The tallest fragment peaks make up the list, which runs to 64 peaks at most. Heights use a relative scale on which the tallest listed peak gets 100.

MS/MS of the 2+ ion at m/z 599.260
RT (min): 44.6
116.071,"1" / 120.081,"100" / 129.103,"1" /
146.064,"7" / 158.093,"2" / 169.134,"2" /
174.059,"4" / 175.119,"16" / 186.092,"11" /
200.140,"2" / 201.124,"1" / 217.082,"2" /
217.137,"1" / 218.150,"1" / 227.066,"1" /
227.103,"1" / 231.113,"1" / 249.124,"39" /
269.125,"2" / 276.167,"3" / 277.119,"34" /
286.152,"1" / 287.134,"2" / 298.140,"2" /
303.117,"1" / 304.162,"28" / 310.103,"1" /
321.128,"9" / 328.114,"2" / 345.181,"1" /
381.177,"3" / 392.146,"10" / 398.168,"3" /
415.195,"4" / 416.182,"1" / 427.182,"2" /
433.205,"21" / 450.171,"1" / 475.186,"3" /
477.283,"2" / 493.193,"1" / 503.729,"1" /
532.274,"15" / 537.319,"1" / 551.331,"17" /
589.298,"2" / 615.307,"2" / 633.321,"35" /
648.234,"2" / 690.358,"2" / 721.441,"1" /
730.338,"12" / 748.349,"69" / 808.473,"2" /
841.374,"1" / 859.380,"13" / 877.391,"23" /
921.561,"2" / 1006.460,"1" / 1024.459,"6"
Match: [Acetyl]-MFEDTVEER
Chance of being right: 99%
Modifications: acetylation on the N-terminus
Formula: C50H76N12O20S
Protein's organism: Homo sapiens
Precursor neutral mass: 1196.505 Da
Peak assignments:
120.081 immonium F
146.064 a1
158.093 y1-NH3
174.059 b1
175.119 y1
201.124 int. TV
217.082 int. DT
249.124 int. FE-CO
277.119 int. FE
286.152 y2-H2O
287.134 y2-NH3
303.117 b2-H2O
304.162 y2
321.128 b2
392.146 int. FED
415.195 y3-H2O
416.182 y3-NH3
433.205 y3
450.171 b3
493.193 int. FEDT
503.729 y8-H2O++
532.274 y4
615.307 y5-H2O
633.321 y5
648.234 b5-H2O
730.338 y6-H2O
748.349 y6
859.380 y7-H2O
877.391 y7
1024.459 y8

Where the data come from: The sample was sourced from Homo sapiens. Fragmentation was done with HCD.